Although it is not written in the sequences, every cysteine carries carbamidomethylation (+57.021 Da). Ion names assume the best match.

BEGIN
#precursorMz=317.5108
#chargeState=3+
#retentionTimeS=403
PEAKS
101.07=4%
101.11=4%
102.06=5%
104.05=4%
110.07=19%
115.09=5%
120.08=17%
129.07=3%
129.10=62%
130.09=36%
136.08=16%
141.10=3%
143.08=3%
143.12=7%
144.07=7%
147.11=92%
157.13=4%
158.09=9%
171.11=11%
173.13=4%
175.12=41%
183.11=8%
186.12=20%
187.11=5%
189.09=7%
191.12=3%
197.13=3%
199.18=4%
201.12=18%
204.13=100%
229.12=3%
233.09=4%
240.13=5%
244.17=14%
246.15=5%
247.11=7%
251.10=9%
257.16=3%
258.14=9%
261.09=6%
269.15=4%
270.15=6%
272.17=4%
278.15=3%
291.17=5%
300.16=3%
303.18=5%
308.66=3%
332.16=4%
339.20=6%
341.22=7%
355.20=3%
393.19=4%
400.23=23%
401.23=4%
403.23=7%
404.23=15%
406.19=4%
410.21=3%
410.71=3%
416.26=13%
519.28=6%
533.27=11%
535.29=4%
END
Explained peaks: 101.07 imm(Q), 110.07 imm(H), 158.09 y(1)-NH3, 175.12 y(1), 269.15 y(5)^2, 303.18 y(3), 355.20 y(7)^2, 400.23 y(4), 410.21 y(8)-H2O^2, 410.71 y(8)-NH3^2, 533.27 b(5)-H2O
Sequence: IQTAHPAGR
Certainty: fairly high, 95%
Also possible: n/a
Mods: none; Calculated monoisotopic mass: 949.5094 Da; Error: +1.3 ppm; Intensity explained: 17%; From protein: Protein furry homolog-like (FRYL, O94915); Organism: Homo sapiens; Precursor neutral mass: 949.511 Da; Stretches of unproven order: I1-Q2, T3-A4, A7-G8

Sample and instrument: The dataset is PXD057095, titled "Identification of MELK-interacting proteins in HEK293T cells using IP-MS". Sample origin: Homo sapiens. Sample conditions: strain: HEK293T; material: cell lysate; extract: anti-FLAG immunoprecipitate, 3×FLAG peptide eluate; time: 48 h after transfection. Enzyme used for proteolysis: trypsin. Mass spectrometer: Q Exactive HF. Fragmentation method: HCD.